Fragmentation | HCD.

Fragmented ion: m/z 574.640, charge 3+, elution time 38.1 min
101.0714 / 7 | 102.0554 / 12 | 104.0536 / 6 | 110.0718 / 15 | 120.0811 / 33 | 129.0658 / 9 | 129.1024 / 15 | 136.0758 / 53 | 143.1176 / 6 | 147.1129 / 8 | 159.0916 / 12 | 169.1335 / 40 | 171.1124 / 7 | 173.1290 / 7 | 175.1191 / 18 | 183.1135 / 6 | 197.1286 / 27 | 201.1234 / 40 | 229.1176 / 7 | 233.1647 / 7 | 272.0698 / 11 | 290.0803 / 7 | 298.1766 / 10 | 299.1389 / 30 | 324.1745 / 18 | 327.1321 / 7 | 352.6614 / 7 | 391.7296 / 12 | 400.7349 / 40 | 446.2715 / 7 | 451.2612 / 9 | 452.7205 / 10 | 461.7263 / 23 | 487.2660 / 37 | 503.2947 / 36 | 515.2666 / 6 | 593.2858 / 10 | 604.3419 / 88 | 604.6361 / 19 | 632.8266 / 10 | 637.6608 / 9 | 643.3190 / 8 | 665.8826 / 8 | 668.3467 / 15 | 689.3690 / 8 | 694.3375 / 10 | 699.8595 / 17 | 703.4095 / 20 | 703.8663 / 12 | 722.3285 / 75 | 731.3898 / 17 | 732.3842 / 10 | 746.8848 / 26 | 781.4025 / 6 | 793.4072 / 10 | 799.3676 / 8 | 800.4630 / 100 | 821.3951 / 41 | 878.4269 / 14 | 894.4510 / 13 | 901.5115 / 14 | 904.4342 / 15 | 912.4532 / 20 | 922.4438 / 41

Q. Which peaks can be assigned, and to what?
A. y1 +R = 175.1191; y4 +ASL = 446.2715; y5 +G = 503.2947; y6 +T = 604.3419; y7 +V = 703.4095; y8 +P = 800.4630; y8++ = 400.7349; y9 +T = 901.5115; y9++ = 451.2612; y13++ = 689.3690; b5 = 593.2858; b6 +E = 722.3285; b7 +V = 821.3951; b8 +T = 922.4438; b8++ = 461.7263; y8-H2O++ = 391.7296; b6-H2O++ = 352.6614; b8-H2O = 904.4342; b8-H2O++ = 452.7205; a6 = 694.3375; a7 = 793.4072; a8 = 894.4510; internal GA-CO = 101.0714; internal GA = 129.0658; internal PV-CO = 169.1335; internal VT-CO = 173.1290; internal VT-H2O = 183.1135; internal PV = 197.1286; internal VT = 201.1234; internal EV = 229.1176; internal VTP = 298.1766; imm. E = 102.0554; imm. M = 104.0536; imm. F = 120.0811

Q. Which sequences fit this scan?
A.
1. RMGFTEVTPVTGASLR: 0.99

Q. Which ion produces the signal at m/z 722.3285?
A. Ion: b6. m/z: 722.3285. Corresponds to the first 6 residues (RMGFTE), charge 1+.

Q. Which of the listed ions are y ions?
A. y1, y4, y5, y6, y7, y8, y9 and y13.